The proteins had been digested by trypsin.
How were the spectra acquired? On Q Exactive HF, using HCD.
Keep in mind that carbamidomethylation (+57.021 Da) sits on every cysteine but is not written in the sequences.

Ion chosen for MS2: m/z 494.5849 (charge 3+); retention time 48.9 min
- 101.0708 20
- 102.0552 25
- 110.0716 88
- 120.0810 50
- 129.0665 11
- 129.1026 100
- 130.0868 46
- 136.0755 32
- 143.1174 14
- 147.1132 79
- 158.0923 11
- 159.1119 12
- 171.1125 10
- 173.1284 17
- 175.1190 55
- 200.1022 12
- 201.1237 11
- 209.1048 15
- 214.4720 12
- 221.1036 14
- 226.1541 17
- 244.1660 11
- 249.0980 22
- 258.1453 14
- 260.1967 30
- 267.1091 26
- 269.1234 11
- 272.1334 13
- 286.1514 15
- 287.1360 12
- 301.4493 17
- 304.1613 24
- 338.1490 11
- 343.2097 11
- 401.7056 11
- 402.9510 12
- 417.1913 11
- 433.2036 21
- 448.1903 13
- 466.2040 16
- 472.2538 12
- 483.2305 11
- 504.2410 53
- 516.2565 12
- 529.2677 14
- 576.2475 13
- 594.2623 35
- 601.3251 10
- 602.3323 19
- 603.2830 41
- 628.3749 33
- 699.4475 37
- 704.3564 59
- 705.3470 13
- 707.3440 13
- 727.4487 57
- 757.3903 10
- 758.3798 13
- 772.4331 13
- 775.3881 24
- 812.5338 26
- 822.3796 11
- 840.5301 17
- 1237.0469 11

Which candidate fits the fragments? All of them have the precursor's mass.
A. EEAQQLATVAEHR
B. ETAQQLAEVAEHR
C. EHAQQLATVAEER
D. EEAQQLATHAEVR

C
b and y ions matched to peaks: 1 for A, 1 for B, 11 for C and 1 for D.

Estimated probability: 0.99
Peak identities: 175.1190 [y1]; 304.1613 [y2]; 433.2036 [y3]; 504.2410 [y4]; 704.3564 [y6]; 775.3881 [y7]; 267.1091 [b2]; 338.1490 [b3]; 466.2040 [b4]; 594.2623 [b5]; 707.3440 [b6]; 158.0923 [y1-17]; 286.1514 [y2-18]; 287.1360 [y2-17]; 757.3903 [y7-18]; 249.0980 [b2-18]; 448.1903 [b4-18]; 576.2475 [b5-18]; 102.0552 [a1]; 101.0708 [immonium Q]; 110.0716 [immonium H]